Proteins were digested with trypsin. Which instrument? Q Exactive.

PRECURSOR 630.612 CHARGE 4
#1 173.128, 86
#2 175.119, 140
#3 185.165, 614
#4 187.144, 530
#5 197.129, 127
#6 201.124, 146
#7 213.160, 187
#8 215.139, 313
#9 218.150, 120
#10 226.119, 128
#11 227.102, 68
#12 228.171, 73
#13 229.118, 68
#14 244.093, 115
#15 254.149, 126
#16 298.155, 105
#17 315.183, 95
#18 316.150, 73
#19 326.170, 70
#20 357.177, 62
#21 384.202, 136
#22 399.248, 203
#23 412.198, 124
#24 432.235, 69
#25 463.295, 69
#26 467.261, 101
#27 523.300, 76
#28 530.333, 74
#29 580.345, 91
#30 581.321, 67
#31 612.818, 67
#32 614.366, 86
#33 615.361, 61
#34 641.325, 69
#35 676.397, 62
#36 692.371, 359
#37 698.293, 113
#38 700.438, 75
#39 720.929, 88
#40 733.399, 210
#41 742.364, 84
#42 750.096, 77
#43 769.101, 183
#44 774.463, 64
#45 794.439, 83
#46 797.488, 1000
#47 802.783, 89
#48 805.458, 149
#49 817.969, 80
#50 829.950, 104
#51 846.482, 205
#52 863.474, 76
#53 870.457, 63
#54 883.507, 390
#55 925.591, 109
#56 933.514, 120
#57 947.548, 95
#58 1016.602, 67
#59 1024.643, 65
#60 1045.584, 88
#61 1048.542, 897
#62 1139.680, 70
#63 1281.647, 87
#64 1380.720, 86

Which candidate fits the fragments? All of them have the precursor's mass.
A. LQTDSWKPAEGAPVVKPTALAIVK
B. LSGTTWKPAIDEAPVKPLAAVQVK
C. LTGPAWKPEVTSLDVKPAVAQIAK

The answer is LTGPAWKPEVTSLDVKPAVAQIAK, option C. Count of matched b and y ions: 2 for A, 2 for B and 16 for C.

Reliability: 0.99
Fragment annotation:
- y8, 797.488
- a2, 187.144
- y17²⁺, 883.507
- b2, 215.139
- y8²⁺, 399.248
- y22³⁺, 769.101
- y2-NH3, 201.124
- GPA internal, 226.119
- b2-H2O, 197.129
- b3-H2O, 254.149
- GPAW internal, 412.198
- y2, 218.150
- y9, 925.591
- PAVAQ internal, 467.261
- y18²⁺, 947.548
- WK internal, 315.183
- PAVAQI internal, 580.345
- y23³⁺, 802.783
- y14²⁺, 720.929
- y21³⁺, 750.096
- y7, 700.438
- y5, 530.333
- VK internal, 228.171
- SLD internal, 316.150
- y11, 1139.680
- PEV internal, 326.170
- y9²⁺, 463.295
- EV internal, 229.118
- PE internal, 227.102
- y10, 1024.643
Likely interfering peptide: VIDGAIGAEFLR, 2+, precursor 630.85. Ions: y1 175.119, b2 213.160, y6 692.371, y7 805.458, y9 933.514, y10 1048.542